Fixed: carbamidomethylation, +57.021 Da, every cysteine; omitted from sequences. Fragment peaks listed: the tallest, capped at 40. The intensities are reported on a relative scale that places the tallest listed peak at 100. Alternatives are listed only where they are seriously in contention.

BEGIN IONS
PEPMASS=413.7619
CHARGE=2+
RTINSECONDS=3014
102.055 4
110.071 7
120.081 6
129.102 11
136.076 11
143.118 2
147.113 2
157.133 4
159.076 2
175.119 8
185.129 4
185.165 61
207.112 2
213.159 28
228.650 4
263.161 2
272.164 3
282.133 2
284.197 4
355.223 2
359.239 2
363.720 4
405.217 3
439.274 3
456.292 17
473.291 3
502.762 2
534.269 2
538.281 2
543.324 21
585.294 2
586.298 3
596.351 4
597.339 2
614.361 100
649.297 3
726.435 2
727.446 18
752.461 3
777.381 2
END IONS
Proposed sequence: VIAASPLR, probability 80%; or VIASAPLR, probability 15%
Two adjacent residues could be the other way round.
Observed mass: 825.509 Da
Labelled peaks (top candidate): internal IA-CO (157.133), internal AS (159.076), y1+ (175.119), internal IA (185.129), a2+ (185.165), b2+ (213.159), y5-H2O++ (263.161), y5++ (272.164), b3+ (284.197), y7-H2O++ (355.223), y5+ (543.324), y6-H2O+ (596.351), y6-NH3+ (597.339), y6+ (614.361), y7+ (727.446)

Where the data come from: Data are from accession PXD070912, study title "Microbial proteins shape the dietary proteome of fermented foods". Protein cleavage by trypsin. Mass spectrometer Orbitrap Exploris 480, fragmentation HCD.